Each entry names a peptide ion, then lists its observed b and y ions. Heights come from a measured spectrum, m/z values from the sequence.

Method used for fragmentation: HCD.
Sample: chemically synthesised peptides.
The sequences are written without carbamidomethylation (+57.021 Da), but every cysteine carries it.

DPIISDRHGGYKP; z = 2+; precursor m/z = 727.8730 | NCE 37
116.071: 326 "y1"
213.087: 834 "b2"
244.166: 222 "y2"
326.171: 1000 "b3"
439.255: 184 "b4"
524.762: 141 "b10^2+"
621.833: 95 "y11^2+"
658.331: 84 "y6"
670.341: 329 "b12^2+"
670.359: 329 "y12^2+"
797.415: 148 "b7"
814.432: 299 "y7"
929.459: 165 "y8"
1016.491: 716 "y9"
1048.517: 91 "b10"
1129.575: 646 "y10"
1211.580: 152 "b11"
1242.659: 144 "y11"

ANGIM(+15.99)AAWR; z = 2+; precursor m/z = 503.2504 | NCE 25
175.119: 49 "y1"
186.087: 90 "b2"
243.109: 84 "b3"
325.658: 57 "y5^2+"
361.198: 64 "y2"
382.200: 29 "y6^2+"
410.710: 32 "y7^2+"
432.235: 87 "y3"
467.732: 75 "y8^2+"
503.272: 1000 "y4"
650.308: 439 "y5"
763.392: 40 "y6"
820.413: 183 "y7"

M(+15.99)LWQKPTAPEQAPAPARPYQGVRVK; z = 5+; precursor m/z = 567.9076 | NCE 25
147.113: 9 "y1"
261.127: 69 "b2"
424.251: 148 "y11^3+"
447.206: 52 "b3"
480.281: 428 "y13^3+"
486.752: 66 "b8^2+"
503.960: 35 "y14^3+"
535.279: 29 "b9^2+"
546.646: 12 "y15^3+"
558.372: 21 "y5"
575.265: 36 "b4"
587.346: 25 "y10^2+"
599.800: 143 "b10^2+"
622.011: 207 "y17^3+"
635.873: 615 "y11^2+"
645.690: 9 "y18^3+"
663.829: 167 "b11^2+"
671.391: 108 "y12^2+"
699.348: 140 "b12^2+"
703.360: 17 "b5"
711.724: 12 "y20^3+"
719.917: 1000 "y13^2+"
755.436: 105 "y14^2+"
819.465: 29 "y15^2+"
901.460: 13 "b7"
972.497: 102 "b8"

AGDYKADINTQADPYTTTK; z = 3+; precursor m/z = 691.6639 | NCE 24
129.066: 75 "b2"
147.113: 58 "y1"
244.093: 133 "b3"
248.160: 53 "y2"
349.208: 92 "y3"
355.690: 250 "y6^2+"
407.156: 62 "b4"
413.203: 40 "y7^2+"
450.256: 89 "y4"
474.725: 169 "b9^2+"
512.751: 42 "y9^2+"
525.249: 507 "b10^2+"
535.251: 49 "b5"
563.275: 133 "y10^2+"
589.278: 99 "b11^2+"
606.288: 47 "b6"
613.319: 47 "y5"
624.796: 141 "b12^2+"
682.310: 63 "b13^2+"
710.372: 1000 "y6"
721.315: 194 "b7"
825.399: 625 "y7"
834.399: 340 "b8"
948.442: 349 "b9"
972.963: 35 "y17^2+"
1024.495: 185 "y9"
1049.490: 101 "b10"
1125.542: 77 "y10"
1363.612: 31 "b13"

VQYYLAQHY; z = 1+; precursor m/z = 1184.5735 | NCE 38
228.134: 1000 "b2"
319.140: 621 "y2"
391.198: 512 "b3"
447.199: 35 "y3"
518.236: 67 "y4"
554.261: 67 "b4"
631.320: 40 "y5"

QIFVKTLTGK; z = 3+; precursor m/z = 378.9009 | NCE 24
147.113: 131 "y1"
153.095: 16 "y3^2+"
204.134: 155 "y2"
242.150: 56 "b2"
260.160: 91 "y5^2+"
305.182: 414 "y3"
324.208: 220 "y6^2+"
373.742: 310 "y7^2+"
389.218: 24 "b3"
418.266: 240 "y4"
447.276: 1000 "y8^2+"
494.795: 94 "b9^2+"
503.818: 116 "y9^2+"
519.314: 467 "y5"
647.409: 446 "y6"
746.477: 118 "y7"

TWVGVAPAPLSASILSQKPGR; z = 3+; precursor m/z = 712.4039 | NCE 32
175.119: 24 "y1"
232.140: 10 "y2"
288.134: 1000 "b2"
329.193: 306 "y3"
387.203: 86 "b3"
444.224: 89 "b4"
457.288: 105 "y4"
528.812: 14 "y10^2+"
543.293: 22 "b5"
572.328: 80 "y11^2+"
585.347: 48 "y5"
614.330: 22 "b6"
628.870: 15 "y12^2+"
672.379: 199 "y6"
677.396: 977 "y13^2+"
712.915: 128 "y14^2+"
761.441: 852 "y15^2+"
785.463: 212 "y7"
796.960: 452 "y16^2+"
846.494: 19 "y17^2+"
875.005: 160 "y18^2+"
898.547: 74 "y8"
924.539: 159 "y19^2+"
985.579: 191 "y9"
1056.616: 147 "y10"
1143.648: 222 "y11"
1256.732: 46 "y12"
1353.785: 315 "y13"
1424.822: 64 "y14"
1521.875: 147 "y15"

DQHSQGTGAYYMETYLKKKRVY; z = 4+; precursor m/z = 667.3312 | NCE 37
182.081: 900 "y1"
244.093: 147 "b2"
281.150: 94 "y2"
327.136: 219 "b6^2+"
381.152: 276 "b3"
437.251: 213 "y3"
467.813: 138 "y7^2+"
468.184: 93 "b4"
549.345: 103 "y8^2+"
565.346: 328 "y4"
599.869: 503 "y9^2+"
664.390: 503 "y10^2+"
693.441: 494 "y5"
729.911: 1000 "y11^2+"
821.536: 384 "y6"
882.370: 399 "b9"
892.974: 212 "y13^2+"
934.620: 390 "y7"
957.003: 127 "y15^2+"
1097.683: 154 "y8"
1198.731: 147 "y9"

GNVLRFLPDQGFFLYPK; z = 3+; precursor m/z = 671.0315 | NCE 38
136.074: 213 "imm. Y"
147.113: 208 "y1"
172.072: 342 "b2"
244.166: 1000 "y2"
270.666: 13 "b5^2+"
271.140: 114 "b3"
384.224: 23 "b4"
407.229: 300 "y3"
520.313: 72 "y4"
540.325: 363 "b5"
599.322: 10 "b11^2+"
606.308: 11 "y10^2+"
667.381: 114 "y5"
687.394: 287 "b6"
800.478: 349 "b7"
814.435: 42 "y13^2+"
814.450: 42 "y6"
870.977: 6 "y14^2+"
871.471: 107 "y7"
920.511: 8 "y15^2+"
999.530: 33 "y8"
1012.557: 185 "b9"
1114.557: 36 "y9"
1140.616: 15 "b10"
1197.637: 44 "b11"
1211.609: 29 "y10"
1344.706: 12 "b12"